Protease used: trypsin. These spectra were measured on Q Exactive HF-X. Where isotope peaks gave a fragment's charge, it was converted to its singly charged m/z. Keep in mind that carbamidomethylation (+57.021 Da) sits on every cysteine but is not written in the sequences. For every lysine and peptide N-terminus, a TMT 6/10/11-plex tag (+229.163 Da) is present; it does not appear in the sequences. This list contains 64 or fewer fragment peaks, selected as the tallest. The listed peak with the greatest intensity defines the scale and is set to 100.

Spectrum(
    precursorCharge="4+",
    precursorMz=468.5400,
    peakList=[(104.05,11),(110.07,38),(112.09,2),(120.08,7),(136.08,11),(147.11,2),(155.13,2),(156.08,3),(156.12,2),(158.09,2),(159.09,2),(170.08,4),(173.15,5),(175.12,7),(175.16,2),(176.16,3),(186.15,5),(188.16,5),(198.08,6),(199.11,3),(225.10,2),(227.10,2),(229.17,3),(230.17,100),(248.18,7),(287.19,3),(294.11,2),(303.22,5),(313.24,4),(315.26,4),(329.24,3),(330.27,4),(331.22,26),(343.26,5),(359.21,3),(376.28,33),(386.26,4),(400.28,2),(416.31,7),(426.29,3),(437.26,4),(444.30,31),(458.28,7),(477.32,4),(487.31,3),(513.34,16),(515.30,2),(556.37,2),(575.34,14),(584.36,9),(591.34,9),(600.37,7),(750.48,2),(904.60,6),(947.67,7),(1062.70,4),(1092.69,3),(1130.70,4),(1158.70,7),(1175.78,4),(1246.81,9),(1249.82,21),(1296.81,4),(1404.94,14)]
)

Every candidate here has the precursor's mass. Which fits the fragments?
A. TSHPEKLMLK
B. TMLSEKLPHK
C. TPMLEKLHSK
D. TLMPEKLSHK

Choice D, TLMPEKLSHK.

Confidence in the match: 0.99
Interpreted peaks:
104.05 → M immonium
110.07 → H immonium
230.17 → tag ion
303.22 → a1
331.22 → b1
376.28 → y1
416.31 → a2
426.29 → b2-H2O
444.30 → b2
513.34 → y2
575.34 → b3
584.36 → PEK internal
600.37 → y3
1130.70 → a6
1158.70 → b6
1296.81 → y7